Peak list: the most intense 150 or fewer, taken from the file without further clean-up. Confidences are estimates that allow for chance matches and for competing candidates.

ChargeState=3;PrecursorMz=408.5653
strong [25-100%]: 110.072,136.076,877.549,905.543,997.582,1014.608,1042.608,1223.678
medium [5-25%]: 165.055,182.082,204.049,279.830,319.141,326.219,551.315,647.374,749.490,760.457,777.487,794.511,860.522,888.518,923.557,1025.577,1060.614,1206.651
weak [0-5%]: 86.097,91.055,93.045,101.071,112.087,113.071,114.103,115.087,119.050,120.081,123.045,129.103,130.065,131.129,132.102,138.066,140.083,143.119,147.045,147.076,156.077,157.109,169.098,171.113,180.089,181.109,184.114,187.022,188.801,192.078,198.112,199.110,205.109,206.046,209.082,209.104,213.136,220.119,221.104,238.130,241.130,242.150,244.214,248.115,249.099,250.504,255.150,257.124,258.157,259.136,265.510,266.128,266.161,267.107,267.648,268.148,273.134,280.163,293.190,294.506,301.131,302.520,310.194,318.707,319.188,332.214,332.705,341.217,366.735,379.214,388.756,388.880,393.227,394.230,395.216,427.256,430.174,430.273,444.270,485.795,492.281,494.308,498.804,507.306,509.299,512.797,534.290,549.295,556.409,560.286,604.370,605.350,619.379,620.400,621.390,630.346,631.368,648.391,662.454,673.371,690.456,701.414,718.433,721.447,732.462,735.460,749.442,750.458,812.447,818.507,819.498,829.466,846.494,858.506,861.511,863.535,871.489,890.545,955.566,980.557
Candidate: RTHRLLQHY
Conf.: very strong
Modified residues: none
Matched intensity: 74%
Cleavages seen: 8 of 8
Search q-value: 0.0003
Protein match: POC1 centriolar protein homolog A (POC1A, Q8NBT0)
Residues: 217-225
Organism: Homo sapiens
Neutral mass: 1222.674 Da
Matched peaks: {"182.08": "y1", "319.14": "y2", "560.29": "y4", "673.37": "y5", "829.47": "y6", "534.29": "y8^2", "258.16": "b2", "395.22": "b3", "198.11": "b3^2", "551.32": "b4", "332.71": "b5^2", "777.49": "b6", "905.54": "b7", "1042.61": "b8", "301.13": "y2-H2O", "430.17": "y3-NH3", "812.45": "y6-NH3", "241.13": "b2-NH3", "267.65": "b4-NH3^2", "647.37": "b5-NH3", "760.46": "b6-NH3", "888.52": "b7-NH3", "444.27": "b7-H2O^2", "1025.58": "b8-NH3", "512.80": "b8-H2O^2", "749.49": "a6", "877.55": "a7", "1014.61": "a8", "1223.68": "precursor", "238.13": "int. QH-CO", "242.15": "int. LQ", "266.13": "int. QH", "86.10": "Imm-L/I", "101.07": "Imm-Q", "110.07": "Imm-H", "112.09": "Imm-R-NH3", "136.08": "Imm-Y", "268.15": "b4-NH3^2 13C"}

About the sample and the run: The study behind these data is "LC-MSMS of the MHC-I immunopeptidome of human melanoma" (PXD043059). Species: Homo sapiens. The sample: extract: MHC class I immunoprecipitated peptides. Keep in mind that nobody digested this sample with a protease before measuring it. What were the spectra measured on? orbitrap.